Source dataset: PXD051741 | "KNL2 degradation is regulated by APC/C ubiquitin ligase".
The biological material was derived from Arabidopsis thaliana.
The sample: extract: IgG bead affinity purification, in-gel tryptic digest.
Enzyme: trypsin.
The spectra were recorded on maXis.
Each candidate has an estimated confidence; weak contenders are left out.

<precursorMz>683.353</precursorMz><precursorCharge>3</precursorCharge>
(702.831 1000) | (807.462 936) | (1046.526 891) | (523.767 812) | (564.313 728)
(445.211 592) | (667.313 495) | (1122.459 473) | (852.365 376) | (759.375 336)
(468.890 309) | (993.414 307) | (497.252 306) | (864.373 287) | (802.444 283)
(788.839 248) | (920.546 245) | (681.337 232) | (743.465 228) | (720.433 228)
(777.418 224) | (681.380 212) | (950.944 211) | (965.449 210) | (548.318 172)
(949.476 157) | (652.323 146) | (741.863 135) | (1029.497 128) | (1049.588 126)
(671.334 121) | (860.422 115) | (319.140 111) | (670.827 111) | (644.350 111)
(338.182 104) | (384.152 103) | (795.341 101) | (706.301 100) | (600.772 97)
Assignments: {"y6": 802.444, "b3 +THV": 338.182, "b5 +PI": 548.318, "y13-H2O 2+": 741.863}
Top hit: THVPIPNDGTDVWEINLK (prob. 60%)
Observed mass: 2047.037 Da